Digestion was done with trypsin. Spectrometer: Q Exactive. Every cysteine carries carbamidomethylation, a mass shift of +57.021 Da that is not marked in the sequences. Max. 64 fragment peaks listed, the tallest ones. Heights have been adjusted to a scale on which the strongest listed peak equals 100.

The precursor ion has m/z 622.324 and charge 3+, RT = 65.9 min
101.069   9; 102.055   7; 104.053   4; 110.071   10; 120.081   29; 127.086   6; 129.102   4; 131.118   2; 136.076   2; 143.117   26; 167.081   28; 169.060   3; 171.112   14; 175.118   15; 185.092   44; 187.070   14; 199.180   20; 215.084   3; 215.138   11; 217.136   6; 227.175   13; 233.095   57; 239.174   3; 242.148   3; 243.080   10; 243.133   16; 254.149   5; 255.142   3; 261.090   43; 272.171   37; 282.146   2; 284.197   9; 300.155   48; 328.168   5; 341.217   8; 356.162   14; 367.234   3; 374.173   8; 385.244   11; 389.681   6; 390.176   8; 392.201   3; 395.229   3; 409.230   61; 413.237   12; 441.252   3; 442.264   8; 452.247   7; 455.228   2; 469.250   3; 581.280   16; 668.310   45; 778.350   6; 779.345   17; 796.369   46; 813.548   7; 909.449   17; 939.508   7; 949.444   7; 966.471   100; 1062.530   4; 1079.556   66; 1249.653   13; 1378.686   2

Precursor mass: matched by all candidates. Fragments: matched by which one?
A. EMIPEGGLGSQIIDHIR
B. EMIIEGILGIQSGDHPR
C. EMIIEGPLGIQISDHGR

B.

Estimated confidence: 99%
Fragment assignments:
175.118 y1
272.171 y2
409.230 y3
581.280 y5
668.310 y6
796.369 y7
909.449 y8
455.228 y8^2
966.471 y9
1079.556 y10
1249.653 y12
1378.686 y13
261.090 b2
374.173 b3
255.142 y2-NH3
392.201 y3-NH3
778.350 y7-H2O
779.345 y7-NH3
389.681 y7-H2O^2
390.176 y7-NH3^2
949.444 y9-NH3
1062.530 y10-NH3
243.080 b2-H2O
356.162 b3-H2O
469.250 b4-H2O
102.055 a1
233.095 a2
143.117 internal-GI-CO
169.060 internal-EG-H2O
171.112 internal-GI
187.070 internal-EG
199.180 internal-II-CO
215.138 internal-IE-CO
227.175 internal-II
242.148 internal-IQ
243.133 internal-IE
282.146 internal-IEG-H2O
284.197 internal-GIL
300.155 internal-IEG
341.217 internal-GILG
413.237 internal-IIEG
101.069 Imm-Q
104.053 Imm-M
110.071 Imm-H